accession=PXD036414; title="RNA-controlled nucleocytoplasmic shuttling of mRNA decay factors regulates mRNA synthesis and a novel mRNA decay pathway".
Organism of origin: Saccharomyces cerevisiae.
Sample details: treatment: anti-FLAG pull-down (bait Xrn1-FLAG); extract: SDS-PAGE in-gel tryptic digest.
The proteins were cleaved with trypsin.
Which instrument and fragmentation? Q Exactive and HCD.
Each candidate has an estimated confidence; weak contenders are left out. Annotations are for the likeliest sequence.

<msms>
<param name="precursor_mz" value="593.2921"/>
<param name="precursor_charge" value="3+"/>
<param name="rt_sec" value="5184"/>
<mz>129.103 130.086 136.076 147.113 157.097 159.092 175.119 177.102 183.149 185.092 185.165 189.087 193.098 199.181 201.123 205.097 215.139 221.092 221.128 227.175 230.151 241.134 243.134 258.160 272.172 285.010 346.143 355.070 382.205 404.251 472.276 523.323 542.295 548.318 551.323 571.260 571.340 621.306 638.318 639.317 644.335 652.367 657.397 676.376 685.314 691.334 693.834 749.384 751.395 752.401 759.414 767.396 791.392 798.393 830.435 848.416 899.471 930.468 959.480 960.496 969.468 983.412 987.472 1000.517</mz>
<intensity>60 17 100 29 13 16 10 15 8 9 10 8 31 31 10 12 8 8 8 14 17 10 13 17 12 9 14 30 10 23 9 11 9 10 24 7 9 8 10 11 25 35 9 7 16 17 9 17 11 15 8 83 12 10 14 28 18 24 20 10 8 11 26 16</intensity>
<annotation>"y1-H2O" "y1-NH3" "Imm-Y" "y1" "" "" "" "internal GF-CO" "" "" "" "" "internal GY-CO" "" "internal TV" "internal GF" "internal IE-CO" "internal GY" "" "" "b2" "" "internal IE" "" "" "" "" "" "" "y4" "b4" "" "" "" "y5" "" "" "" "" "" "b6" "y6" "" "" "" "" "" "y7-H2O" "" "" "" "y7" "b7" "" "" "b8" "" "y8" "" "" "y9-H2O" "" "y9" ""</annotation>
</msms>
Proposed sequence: TKIEDGFGYDTFGTVK
Certainty: firm
Modified residues: none
Mass error: -1.4 ppm
Explained intensity: 56%
Source protein: Ribosome biogenesis protein ERB1 (ERB1, Q04660)
Position in protein: 528-543
Organism: Saccharomyces cerevisiae
Observed mass: 1776.854 Da